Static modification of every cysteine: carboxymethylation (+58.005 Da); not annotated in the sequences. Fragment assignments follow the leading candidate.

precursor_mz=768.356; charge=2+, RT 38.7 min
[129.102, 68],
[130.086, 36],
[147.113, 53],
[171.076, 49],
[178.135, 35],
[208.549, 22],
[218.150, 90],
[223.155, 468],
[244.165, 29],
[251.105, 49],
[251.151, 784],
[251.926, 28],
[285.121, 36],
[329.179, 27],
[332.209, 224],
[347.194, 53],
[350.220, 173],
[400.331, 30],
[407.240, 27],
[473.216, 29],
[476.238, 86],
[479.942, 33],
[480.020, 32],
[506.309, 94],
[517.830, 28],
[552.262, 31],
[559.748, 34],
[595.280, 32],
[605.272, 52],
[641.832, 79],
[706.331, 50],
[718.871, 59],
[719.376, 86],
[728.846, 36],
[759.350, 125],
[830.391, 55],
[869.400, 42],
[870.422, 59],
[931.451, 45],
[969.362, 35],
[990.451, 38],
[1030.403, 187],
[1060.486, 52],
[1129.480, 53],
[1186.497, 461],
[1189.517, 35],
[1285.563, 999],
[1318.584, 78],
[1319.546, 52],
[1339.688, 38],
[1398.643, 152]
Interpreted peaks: y(1) 147.113 | y(2) 218.150 | y(3) 347.194 | y(4) 476.238 | y(5) 605.272 | y(6) 706.331 | y(7) 869.400 | y(8) 1030.403 | y(9) 1129.480 | y(10) 1186.497 | y(11) 1285.563 | y(12) 1398.643 | b(2) 251.151 | b(3) 350.220 | b(4) 407.240 | b(5) 506.309 | b(7) 830.391 | b(8) 931.451 | b(9) 1060.486 | b(10) 1189.517 | b(11) 1318.584 | y(1)-H2O 129.102 | y(1)-NH3 130.086 | y(3)-H2O 329.179 | b(3)-H2O 332.209 | a(2) 223.155 | precursor-H2O(2+) 759.350
Suggested sequence: HLVGVCYTEEEAK [secure]
Modified residues: only the fixed ones; Formula: C66H102N16O24S; Monoisotopic mass: 1534.6974 Da; Share of listed intensity explained: 82%; Cleavages seen: 12 of 12; Precursor neutral mass: 1534.697 Da; Order taken from the database: none

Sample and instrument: The sample is from Sus scrofa. Sample conditions: material: vocal fold; treatment: native (not decellularized). The protein sample was treated with trypsin for digestion. What were the spectra measured on? Orbitrap Fusion.